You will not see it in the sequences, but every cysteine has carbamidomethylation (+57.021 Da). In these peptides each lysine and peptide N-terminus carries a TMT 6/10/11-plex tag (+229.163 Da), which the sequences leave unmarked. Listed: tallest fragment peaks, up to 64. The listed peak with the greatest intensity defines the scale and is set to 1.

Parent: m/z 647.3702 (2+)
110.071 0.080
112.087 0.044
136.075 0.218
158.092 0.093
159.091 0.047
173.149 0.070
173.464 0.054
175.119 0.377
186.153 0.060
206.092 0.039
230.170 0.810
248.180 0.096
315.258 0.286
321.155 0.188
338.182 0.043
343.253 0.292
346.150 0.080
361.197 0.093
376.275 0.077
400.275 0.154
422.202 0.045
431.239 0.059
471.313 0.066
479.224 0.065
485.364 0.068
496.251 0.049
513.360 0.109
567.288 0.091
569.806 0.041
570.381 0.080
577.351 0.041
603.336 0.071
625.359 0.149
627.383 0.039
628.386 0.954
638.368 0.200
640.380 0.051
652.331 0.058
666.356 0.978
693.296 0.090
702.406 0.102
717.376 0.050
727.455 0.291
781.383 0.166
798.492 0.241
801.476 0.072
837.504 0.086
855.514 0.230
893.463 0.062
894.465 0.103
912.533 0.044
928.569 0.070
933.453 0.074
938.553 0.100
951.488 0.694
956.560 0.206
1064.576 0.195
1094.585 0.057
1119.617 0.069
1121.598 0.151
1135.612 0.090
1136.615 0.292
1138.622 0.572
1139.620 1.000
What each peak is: 112.087 (R-NH3 immonium) | 136.075 (Y immonium) | 158.092 (y(1)-NH3) | 175.119 (y(1)) | 230.170 (intact tag) | 315.258 (a(1)) | 321.155 (y(2)-NH3) | 338.182 (y(2)) | 343.253 (b(1)) | 400.275 (b(2)) | 422.202 (y(3)-NH3) | 479.224 (y(4)-NH3) | 485.364 (a(3)) | 496.251 (y(4)) | 513.360 (b(3)) | 567.288 (y(5)) | 628.386 (b(4)) | 638.368 (p-H2O++) | 666.356 (y(6)) | 727.455 (b(5)) | 781.383 (y(7)) | 798.492 (b(6)) | 837.504 (b(7)-H2O) | 855.514 (b(7)) | 894.465 (y(8)) | 928.569 (a(8)) | 938.553 (b(8)-H2O) | 951.488 (y(9)) | 956.560 (b(8)) | 1119.617 (b(9))
Matches: {"IGIDVAGTYR": "99%"}
Theoretical neutral mass: 1292.7291 Da
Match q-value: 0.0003
Precursor neutral mass: 1292.726 Da
Order not fixed by the main ion series: none

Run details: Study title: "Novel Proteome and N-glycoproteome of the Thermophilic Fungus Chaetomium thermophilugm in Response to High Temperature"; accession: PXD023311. In terms of species, the sample is from Thermochaetoides thermophila. The digesting enzyme was trypsin. Instrument: Q Exactive Plus (fragmentation by HCD).